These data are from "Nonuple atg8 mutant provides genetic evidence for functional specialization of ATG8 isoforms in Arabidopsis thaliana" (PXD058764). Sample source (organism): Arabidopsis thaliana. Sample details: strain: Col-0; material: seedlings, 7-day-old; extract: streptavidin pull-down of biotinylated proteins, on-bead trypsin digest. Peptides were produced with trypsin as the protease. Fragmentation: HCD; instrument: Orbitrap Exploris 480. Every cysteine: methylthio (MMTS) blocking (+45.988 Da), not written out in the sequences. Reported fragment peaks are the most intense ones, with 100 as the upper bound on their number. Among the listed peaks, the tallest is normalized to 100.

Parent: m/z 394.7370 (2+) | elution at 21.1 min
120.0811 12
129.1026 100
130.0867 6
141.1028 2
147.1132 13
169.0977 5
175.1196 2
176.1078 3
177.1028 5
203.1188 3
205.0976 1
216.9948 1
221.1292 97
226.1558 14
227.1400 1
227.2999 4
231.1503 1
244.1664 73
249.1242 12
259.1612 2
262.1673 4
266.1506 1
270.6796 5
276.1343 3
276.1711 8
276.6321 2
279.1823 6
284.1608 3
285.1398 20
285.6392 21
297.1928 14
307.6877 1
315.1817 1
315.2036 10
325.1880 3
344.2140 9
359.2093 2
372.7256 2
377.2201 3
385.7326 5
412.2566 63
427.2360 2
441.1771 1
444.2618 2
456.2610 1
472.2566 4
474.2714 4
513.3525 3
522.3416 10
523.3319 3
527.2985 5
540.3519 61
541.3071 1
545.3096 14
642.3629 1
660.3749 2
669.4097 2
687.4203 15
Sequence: TFKPAPK
Conf.: high
Chemical formula: C38H61N9O9
Theoretical neutral mass: 787.4592 Da
Intensity explained: 83%
Bond coverage: 6 of 6
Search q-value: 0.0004
Observed mass: 787.459 Da
Peak assignments:
120.0811: imm. F
129.1026: y(1)-H2O
130.0867: y(1)-NH3
141.1028: internal PA-CO
147.1132: y(1)
169.0977: internal PA
221.1292: a(2)
226.1558: y(2)-H2O
227.1400: y(2)-NH3
244.1664: y(2)
249.1242: b(2)
262.1673: y(5)-NH3 2+
266.1506: internal PAP
270.6796: y(5) 2+
276.1711: internal FK
297.1928: y(3)-H2O
315.2036: y(3)
344.2140: y(6) 2+
359.2093: b(3)-H2O
377.2201: b(3)
385.7326: p-H2O 2+
412.2566: y(4)
444.2618: internal FKPA
456.2610: b(4)-H2O
474.2714: b(4)
527.2985: b(5)-H2O
540.3519: y(5)
545.3096: b(5)
642.3629: b(6)
687.4203: y(6)